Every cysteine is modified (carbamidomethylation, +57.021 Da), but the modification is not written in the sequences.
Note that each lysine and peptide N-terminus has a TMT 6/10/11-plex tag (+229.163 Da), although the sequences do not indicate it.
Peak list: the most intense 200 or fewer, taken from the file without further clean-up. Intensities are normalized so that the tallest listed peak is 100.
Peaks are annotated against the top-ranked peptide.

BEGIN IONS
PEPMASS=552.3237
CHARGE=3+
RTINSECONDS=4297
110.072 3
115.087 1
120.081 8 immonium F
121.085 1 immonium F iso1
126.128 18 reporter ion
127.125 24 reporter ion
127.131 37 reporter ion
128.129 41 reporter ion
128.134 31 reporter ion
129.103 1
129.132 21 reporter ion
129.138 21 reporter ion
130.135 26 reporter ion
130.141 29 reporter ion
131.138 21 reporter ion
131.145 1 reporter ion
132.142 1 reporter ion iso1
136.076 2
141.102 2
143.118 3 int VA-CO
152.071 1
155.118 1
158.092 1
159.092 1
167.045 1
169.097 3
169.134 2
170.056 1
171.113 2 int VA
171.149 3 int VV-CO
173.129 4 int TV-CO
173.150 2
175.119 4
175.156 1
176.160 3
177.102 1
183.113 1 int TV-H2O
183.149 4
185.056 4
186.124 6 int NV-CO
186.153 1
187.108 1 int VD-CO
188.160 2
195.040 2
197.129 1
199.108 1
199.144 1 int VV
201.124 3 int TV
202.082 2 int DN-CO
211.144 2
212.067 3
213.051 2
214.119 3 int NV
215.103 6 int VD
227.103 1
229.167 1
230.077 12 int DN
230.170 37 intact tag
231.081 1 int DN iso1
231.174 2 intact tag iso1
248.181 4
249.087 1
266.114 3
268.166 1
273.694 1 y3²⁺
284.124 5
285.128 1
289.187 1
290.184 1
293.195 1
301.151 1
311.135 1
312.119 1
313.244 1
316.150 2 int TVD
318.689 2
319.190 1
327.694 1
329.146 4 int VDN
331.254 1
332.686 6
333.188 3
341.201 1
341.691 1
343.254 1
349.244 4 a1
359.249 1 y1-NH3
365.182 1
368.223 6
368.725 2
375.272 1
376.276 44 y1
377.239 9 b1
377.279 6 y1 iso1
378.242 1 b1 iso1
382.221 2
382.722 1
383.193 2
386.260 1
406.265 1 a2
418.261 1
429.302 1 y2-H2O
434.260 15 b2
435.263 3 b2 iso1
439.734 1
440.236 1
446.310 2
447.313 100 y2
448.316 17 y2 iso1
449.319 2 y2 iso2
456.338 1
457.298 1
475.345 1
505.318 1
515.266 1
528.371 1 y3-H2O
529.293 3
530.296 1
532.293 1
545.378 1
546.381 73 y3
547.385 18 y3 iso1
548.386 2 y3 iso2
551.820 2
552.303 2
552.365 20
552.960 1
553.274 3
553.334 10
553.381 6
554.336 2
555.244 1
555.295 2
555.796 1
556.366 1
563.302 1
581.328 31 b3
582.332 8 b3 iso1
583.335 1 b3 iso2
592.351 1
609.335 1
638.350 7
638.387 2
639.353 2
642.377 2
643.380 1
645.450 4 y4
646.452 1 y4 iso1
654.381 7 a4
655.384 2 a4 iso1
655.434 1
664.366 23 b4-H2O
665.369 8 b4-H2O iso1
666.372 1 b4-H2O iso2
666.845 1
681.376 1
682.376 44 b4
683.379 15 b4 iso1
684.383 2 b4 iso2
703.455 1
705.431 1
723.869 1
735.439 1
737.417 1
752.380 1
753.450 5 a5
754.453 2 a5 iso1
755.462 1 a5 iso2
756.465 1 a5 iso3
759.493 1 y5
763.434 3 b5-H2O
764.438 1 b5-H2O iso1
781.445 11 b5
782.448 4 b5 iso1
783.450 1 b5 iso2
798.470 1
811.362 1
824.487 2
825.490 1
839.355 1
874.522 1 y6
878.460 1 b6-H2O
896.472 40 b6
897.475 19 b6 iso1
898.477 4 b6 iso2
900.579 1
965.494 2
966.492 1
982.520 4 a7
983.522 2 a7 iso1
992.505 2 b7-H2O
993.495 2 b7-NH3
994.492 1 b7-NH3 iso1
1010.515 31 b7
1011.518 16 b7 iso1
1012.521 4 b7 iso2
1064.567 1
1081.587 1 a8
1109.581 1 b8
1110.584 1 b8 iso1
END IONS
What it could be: {"FGFTVDNVVAK": 0.99}
Calculated mass: 1653.9496 Da | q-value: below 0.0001

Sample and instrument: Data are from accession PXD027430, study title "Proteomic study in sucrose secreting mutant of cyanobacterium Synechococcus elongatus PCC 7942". Material from Synechococcus elongatus PCC 7942 = FACHB-805 was analysed. Experimental condition: strain: PCC 7942. Digestion was done with trypsin. The instrument in this experiment was Q Exactive HF.